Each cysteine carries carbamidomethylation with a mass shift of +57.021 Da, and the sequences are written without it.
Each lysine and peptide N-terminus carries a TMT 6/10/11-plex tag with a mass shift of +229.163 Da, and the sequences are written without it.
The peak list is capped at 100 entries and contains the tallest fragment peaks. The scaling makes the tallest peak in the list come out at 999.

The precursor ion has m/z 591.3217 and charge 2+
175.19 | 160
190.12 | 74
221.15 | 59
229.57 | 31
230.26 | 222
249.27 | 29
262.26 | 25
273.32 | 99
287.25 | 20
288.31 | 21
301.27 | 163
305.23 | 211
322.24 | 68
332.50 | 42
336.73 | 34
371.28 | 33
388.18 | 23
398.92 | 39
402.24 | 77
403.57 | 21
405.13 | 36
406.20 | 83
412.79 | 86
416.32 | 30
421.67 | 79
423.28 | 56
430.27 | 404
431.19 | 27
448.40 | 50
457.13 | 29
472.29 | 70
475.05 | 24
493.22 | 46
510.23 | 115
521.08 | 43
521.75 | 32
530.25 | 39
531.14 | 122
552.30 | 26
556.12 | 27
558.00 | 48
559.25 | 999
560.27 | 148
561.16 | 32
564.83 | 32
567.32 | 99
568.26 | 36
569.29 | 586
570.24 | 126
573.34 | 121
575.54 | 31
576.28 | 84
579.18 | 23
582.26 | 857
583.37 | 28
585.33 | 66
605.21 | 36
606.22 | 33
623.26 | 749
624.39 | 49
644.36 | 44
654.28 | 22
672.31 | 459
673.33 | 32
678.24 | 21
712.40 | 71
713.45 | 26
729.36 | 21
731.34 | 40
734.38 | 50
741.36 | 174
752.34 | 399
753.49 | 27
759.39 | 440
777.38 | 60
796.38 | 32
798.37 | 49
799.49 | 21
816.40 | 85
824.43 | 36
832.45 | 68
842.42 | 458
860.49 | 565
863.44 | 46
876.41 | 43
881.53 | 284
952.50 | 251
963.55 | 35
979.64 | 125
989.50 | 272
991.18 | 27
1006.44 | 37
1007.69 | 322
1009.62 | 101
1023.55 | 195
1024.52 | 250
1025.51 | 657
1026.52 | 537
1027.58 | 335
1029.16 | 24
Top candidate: AEELSTFR (high)
Mods: only the fixed ones
Chemical formula: C49[13C]4H85N12[15N]O17
Error: -0.2 ppm
Cleavages seen: 7 of 7
Residues whose order the peaks leave open: none
Assigned peaks: 175.19 (y1), 322.24 (y2), 423.28 (y3), 510.23 (y4), 623.26 (y5), 752.34 (y6), 881.53 (y7), 301.27 (b1), 430.27 (b2), 559.25 (b3), 672.31 (b4), 759.39 (b5), 860.49 (b6), 1007.69 (b7), 305.23 (y2-NH3), 406.20 (y3-NH3), 493.22 (y4-NH3), 734.38 (y6-H2O), 863.44 (y7-H2O), 654.28 (b4-H2O), 741.36 (b5-H2O), 842.42 (b6-H2O), 989.50 (b7-H2O), 273.32 (a1), 402.24 (a2), 531.14 (a3), 979.64 (a7), 582.26 (precursor-H2O++), 431.19 (b2 13C), 560.27 (b3 13C), 624.39 (y5 13C), 673.33 (b4 13C), 753.49 (y6 13C)

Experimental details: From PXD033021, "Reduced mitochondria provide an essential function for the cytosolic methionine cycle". The sample is from Paratrimastix pyriformis. Sample conditions: material: cells; tmt channels: differential centrifugation subcellular fractions (LOPIT). The enzyme used for digestion was trypsin. Note that the data were acquired on Orbitrap Fusion with CID fragmentation. The fragment scans are low resolution (about ±0.5 m/z).